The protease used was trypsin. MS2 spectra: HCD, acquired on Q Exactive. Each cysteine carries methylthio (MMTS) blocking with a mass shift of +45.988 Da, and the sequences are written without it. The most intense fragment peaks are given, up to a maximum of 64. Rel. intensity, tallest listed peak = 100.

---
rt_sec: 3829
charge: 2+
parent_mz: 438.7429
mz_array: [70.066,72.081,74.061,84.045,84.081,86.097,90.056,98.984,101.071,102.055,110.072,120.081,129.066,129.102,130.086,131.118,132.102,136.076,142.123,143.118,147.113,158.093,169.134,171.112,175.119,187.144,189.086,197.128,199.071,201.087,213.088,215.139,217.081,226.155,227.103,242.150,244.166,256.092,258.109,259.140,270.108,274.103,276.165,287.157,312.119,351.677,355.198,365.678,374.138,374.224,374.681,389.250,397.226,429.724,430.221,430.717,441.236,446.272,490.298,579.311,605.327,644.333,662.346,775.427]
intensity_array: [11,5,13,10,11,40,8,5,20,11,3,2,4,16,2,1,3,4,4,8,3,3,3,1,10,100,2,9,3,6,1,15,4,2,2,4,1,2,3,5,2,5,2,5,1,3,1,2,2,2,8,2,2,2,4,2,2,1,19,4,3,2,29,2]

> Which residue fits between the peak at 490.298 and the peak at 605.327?
Spacing 115.029 -> aspartate (D), residue mass 115.027.

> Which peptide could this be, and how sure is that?
TLGDTLTR (0.99)

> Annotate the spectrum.
m/z 175.119: y1
m/z 276.165: y2
m/z 389.250: y3
m/z 490.298: y4
m/z 605.327: y5
m/z 662.346: y6
m/z 775.427: y7
m/z 215.139: b2
m/z 158.093: y1-NH3
m/z 259.140: y2-NH3
m/z 644.333: y6-H2O
m/z 197.128: b2-H2O
m/z 74.061: a1
m/z 187.144: a2
m/z 244.166: a3
m/z 143.118: internal LG-CO
m/z 171.112: internal LG
m/z 189.086: internal DT-CO
m/z 199.071: internal DT-H2O
m/z 217.081: internal DT
m/z 256.092: internal GDT-H2O
m/z 274.103: internal GDT
m/z 86.097: Imm-L/I

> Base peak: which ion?
The peak at m/z 187.144 comes from a2, that is, the first 2 residues (TL), charge 1+, minus CO.